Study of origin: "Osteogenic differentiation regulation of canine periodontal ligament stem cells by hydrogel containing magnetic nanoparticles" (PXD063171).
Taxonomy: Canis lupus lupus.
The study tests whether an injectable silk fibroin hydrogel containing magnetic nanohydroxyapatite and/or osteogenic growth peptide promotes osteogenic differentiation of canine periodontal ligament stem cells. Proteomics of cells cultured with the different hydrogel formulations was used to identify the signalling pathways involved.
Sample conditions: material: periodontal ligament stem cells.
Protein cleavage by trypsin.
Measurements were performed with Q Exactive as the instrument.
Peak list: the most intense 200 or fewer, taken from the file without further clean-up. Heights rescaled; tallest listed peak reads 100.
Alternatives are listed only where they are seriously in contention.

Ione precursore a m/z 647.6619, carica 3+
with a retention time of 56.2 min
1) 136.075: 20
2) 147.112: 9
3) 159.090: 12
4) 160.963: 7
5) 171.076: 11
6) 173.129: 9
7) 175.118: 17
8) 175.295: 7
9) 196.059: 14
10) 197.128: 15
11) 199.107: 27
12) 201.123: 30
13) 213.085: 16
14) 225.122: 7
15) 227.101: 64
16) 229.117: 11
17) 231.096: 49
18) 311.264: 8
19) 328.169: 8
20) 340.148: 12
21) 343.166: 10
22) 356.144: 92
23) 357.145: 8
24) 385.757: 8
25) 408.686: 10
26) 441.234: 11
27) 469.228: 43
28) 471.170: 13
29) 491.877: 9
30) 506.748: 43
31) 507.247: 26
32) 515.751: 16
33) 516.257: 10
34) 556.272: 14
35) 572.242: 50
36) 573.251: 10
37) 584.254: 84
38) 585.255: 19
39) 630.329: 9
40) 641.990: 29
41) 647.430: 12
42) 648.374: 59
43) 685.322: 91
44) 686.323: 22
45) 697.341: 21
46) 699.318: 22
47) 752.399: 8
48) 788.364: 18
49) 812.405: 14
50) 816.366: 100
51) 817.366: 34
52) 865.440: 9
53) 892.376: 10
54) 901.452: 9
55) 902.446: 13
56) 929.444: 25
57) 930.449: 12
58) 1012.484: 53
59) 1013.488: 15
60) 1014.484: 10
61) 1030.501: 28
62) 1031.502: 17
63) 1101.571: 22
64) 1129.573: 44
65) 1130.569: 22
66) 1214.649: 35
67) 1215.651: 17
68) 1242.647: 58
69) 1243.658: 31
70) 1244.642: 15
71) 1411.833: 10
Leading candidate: RGNEDIMITVIPEEIDP
Confidence in the match: high, 99%
Alternative assignments: none
PTMs: none
Elemental formula: C83H137N21O30S
Calculated mass: 1939.9561 Da
Error: +4.0 ppm
Bonds covered: 9 of 16
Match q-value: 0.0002
Source protein: Serine protease HTRA1 (HTRA1, A0A8C0RQ32)
Protein's organism: Canis lupus
Observed mass: 1939.964 Da
Annotated peaks: int(TV-CO) at 173.129 | int(PE-CO) at 199.107 | int(TV) at 201.123 | y2-H2O at 213.085 | int(PE) at 227.101 | int(DI) at 229.117 | y2 at 231.096 | b3 at 328.169 | b6++ at 343.166 | int(PEE) at 356.144 | int(PEE) 13C at 357.145 | b7++ at 408.686 | int(IPEE) at 469.228 | b9-H2O++ at 506.748 | b9-H2O++ 13C at 507.247 | b9++ at 515.751 | b9++ 13C at 516.257 | b5 at 572.242 | y5-H2O at 584.254 | y5-H2O 13C at 585.255 | precursor-NH3+++ at 641.990 | b6 at 685.322 | b6 13C at 686.323 | y6 at 699.318 | y7 at 812.405 | b7 at 816.366 | b7 13C at 817.366 | a8 at 901.452 | b8 at 929.444 | b8 13C at 930.449 | b9-H2O at 1012.484 | b9-H2O 13C at 1013.488 | b9-H2O 13C2 at 1014.484 | b9 at 1030.501 | b9 13C at 1031.502 | a10 at 1101.571 | b10 at 1129.573 | b10 13C at 1130.569 | a11 at 1214.649 | a11 13C at 1215.651 | b11 at 1242.647 | b11 13C at 1243.658